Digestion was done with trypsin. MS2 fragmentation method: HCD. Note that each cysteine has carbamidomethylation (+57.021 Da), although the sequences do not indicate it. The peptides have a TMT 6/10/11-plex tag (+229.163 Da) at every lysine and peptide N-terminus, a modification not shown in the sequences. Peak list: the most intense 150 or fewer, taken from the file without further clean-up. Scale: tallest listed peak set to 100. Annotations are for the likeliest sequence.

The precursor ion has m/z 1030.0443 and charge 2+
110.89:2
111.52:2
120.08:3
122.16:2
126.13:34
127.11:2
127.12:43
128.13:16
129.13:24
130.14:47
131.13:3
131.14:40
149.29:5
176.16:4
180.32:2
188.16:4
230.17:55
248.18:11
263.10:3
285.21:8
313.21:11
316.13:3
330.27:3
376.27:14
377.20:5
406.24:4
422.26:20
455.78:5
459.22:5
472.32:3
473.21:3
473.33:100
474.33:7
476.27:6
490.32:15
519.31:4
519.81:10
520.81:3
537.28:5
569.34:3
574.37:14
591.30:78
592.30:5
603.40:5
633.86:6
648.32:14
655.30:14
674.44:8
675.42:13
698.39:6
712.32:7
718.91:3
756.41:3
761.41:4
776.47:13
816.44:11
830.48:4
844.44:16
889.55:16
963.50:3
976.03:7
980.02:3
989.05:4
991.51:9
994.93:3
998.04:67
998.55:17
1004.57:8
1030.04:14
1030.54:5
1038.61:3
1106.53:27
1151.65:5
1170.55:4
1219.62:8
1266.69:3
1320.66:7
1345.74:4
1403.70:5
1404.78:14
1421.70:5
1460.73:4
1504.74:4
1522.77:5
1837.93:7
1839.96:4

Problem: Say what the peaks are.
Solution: 120.08 Imm-F, 126.13 reporter, 127.12 reporter, 128.13 reporter, 129.13 reporter, 130.14 reporter, 131.14 reporter, 230.17 tag ion, 376.27 y1, 377.20 b1, 459.22 internal-PVFD, 473.33 y2, 474.33 y2 13C, 574.37 y3, 591.30 b3-CH4SO, 592.30 b3-CH4SO 13C, 648.32 b4-CH4SO, 655.30 b3, 675.42 y4, 712.32 b4, 776.47 y5, 844.44 b6-CH4SO, 889.55 y6, 991.51 b7-CH4SO, 998.04 precursor-CH4SO(2+), 998.55 precursor-CH4SO(2+) 13C, 1004.57 y7, 1030.04 precursor(2+), 1030.54 precursor(2+) 13C, 1106.53 b8-CH4SO, 1151.65 y8, 1219.62 b9-CH4SO, 1320.66 b10-CH4SO, 1404.78 y11

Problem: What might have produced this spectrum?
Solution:
1) M(ox)YDGPVFDLTTTPK (99%)

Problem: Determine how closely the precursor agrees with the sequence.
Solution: Compared with the calculated m/z (1030.0447), the error amounts to -0.4 ppm.

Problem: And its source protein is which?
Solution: Dihydropyrimidinase-related protein 3 (DPYSL3, Q14195, Homo sapiens), residues 498 to 511 (other genes whose proteins hold it: 1).

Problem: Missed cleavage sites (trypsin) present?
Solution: None.